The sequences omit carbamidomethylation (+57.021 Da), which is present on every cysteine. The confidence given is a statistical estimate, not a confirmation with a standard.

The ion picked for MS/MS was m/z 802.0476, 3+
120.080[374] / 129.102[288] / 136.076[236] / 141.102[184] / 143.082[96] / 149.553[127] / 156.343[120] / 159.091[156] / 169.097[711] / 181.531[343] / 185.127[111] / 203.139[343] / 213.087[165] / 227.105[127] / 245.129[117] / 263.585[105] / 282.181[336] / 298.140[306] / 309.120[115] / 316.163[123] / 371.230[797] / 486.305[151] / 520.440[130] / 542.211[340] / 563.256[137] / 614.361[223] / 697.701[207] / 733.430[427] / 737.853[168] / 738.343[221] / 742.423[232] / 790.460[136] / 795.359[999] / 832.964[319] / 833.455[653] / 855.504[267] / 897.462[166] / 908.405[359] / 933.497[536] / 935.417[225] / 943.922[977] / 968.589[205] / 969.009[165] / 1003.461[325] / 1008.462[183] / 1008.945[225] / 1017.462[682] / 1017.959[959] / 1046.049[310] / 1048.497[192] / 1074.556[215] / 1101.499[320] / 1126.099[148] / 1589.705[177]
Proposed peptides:
- GSRTDKSSASAPDVDDPEAFPALA, highly likely, 90%
PTMs: none | Formula: C101H158N28O40 | Theoretical neutral mass: 2403.1190 Da | Precursor mass error: +0.8 ppm | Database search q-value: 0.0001 | Taxon: Homo sapiens | Precursor neutral mass: 2403.121 Da
Interpreted peaks:
120.08 immonium F
185.13 y2-H2O
203.14 y2
282.18 int(PAL)
298.14 int(PEA)
316.16 int(AFP)
371.23 y4
542.21 int(PDVDD)
737.85 b15++
795.36 b16++
908.41 b18++
935.42 b19-NH3++
943.92 b19++
1008.46 b20-H2O++
1008.95 b20-NH3++
1017.46 b20++
1017.96 b20++ isotope
1048.50 b11
1101.50 b22++
1589.71 b16

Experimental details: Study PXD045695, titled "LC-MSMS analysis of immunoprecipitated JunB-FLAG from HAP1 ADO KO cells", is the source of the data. The origin of the sample is Homo sapiens. The sample: strain: HAP1; material: cells; genotype: ADO knockout, transfected with JUNB-FLAG plasmid; health: chronic myelogenous leukemia derived cell line; treatment: non-targeting control siRNA; dose: 25 nM siRNA; medium: IMDM; extract: JUNB-FLAG immunoprecipitation (Flag-Trap), Arg-C digest. Mass spectrometer Orbitrap Eclipse, fragmentation HCD.